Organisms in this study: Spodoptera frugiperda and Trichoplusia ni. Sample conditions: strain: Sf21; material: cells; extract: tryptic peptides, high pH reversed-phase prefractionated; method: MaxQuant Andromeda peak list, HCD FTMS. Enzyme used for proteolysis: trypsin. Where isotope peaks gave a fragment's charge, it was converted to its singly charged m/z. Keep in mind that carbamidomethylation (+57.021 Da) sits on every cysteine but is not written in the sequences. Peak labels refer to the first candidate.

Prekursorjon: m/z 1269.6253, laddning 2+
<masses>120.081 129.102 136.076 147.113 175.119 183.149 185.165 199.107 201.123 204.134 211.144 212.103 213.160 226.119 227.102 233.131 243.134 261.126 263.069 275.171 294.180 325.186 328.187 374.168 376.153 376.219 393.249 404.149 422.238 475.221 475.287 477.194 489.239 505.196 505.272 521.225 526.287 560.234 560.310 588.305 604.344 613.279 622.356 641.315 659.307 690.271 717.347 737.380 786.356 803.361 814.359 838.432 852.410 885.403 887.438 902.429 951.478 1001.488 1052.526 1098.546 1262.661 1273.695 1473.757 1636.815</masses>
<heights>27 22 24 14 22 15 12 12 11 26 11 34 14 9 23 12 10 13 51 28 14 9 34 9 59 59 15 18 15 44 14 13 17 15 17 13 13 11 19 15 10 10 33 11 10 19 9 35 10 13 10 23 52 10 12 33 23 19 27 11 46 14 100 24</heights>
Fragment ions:
ion	m/z
immonium F	120.081
y1-H2O	129.102
immonium Y	136.076
y1	147.113
internal PL-CO	183.149
a2	185.165
internal TV	201.123
y2	204.134
internal PL	211.144
internal PN	212.103
b2	213.160
internal M[Oxidation]I-CO	233.131
internal IE	243.134
internal M[Oxidation]I	261.126
internal DM[Oxidation]	263.069
y3	275.171
internal NPL	325.186
b3	328.187
internal LDM[Oxidation]	376.153
y4	376.219
internal PNPL	422.238
b4	475.221
y5	475.287
internal VDDF	477.194
internal LDM[Oxidation]I	489.239
internal DM[Oxidation]IE	505.196
internal PLTVD	526.287
a5	560.310
b5	588.305
y6-H2O	604.344
y6	622.356
internal PLTVDD	641.315
b6	717.347
y7	737.380
b7-NH3	814.359
b8-CH4SO	838.432
y8	852.410
b8-NH3	885.403
b8	902.429
y9	951.478
b9-CH4SO	1001.488
y10	1052.526
b10-CH4SO	1098.546
y12	1262.661
y14	1473.757
y15	1636.815
ID: VLDM[Oxidation]IENAYPNPLTVDDFVTAGK - 0.99
Chemical formula: C113H176N26O38S
Error: +0.0 ppm
Observed mass: 2537.236 Da